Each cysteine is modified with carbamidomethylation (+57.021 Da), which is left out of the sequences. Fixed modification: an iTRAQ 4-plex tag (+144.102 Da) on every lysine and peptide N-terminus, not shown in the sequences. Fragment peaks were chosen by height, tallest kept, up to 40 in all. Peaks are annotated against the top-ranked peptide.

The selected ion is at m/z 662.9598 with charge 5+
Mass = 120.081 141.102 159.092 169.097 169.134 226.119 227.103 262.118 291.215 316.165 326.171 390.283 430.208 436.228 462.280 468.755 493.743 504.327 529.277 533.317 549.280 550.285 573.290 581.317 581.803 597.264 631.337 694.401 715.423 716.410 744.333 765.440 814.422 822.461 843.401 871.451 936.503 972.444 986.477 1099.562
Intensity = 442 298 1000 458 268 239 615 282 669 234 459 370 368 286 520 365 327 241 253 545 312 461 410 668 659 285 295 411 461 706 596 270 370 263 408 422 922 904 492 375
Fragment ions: {"120.081": "immonium F", "141.102": "int PA-CO", "169.097": "int PA", "227.103": "int PE", "262.118": "int FN", "291.215": "y1", "316.165": "int PAF", "326.171": "int PEV", "430.208": "int PAFN", "436.228": "y8²⁺", "462.280": "y3", "468.755": "b8²⁺", "493.743": "y9²⁺", "529.277": "int PAFNV", "533.317": "y4", "550.285": "y10²⁺", "573.290": "b10-NH3²⁺", "581.317": "b4", "581.803": "b10²⁺", "631.337": "b11²⁺", "694.401": "b5", "765.440": "b6", "814.422": "y7", "822.461": "b7", "871.451": "y8", "936.503": "b8", "986.477": "y9", "1099.562": "y10"}
Peptide: HIADLAGNPEVILPVPAFNVIN[+0.9840]GGSHAGNK
Est. probability: 90%
Chemical formula: C143[13C]6H236N40[15N]2O43 | Calculated monoisotopic mass: 3309.7713 Da | Precursor mass error: -2.6 ppm | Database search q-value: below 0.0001 | Stretches of unproven order: H1-D4, P9-E10, I12-V20, G24-H26, G28-N29

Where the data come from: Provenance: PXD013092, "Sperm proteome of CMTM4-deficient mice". Biological source: Mus musculus. Sample conditions: material: sperm; itraq mix: Cmtm4 knockout and wild type. Enzyme: trypsin. Mass spectrometer used: Q Exactive.